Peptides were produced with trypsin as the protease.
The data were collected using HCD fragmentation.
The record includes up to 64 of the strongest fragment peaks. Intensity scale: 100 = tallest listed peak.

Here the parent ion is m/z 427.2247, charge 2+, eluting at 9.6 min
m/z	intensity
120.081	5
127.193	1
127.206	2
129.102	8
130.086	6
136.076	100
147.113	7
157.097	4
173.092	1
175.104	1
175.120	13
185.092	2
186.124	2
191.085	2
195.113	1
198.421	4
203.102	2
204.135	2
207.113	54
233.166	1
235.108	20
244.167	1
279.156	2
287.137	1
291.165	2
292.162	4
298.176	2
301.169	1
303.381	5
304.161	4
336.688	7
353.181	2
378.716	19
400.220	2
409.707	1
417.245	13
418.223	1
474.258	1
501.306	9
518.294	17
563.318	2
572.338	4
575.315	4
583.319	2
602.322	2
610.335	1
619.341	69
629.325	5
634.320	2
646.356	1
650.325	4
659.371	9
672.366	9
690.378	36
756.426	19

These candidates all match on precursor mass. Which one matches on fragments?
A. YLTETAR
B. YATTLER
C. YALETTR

Answer: B (YATTLER).

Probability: 99%
Labelled peaks: 136.076 immonium Y, 173.092 int AT, 175.120 y1, 185.092 int TT-H2O, 203.102 int TT, 207.113 a2, 235.108 b2, 287.137 y2-NH3, 301.169 y5-H2O++, 304.161 y2, 336.688 y6-H2O++, 400.220 y3-NH3, 417.245 y3, 418.223 prec-H2O++, 518.294 y4, 619.341 y5, 672.366 y6-H2O, 690.378 y6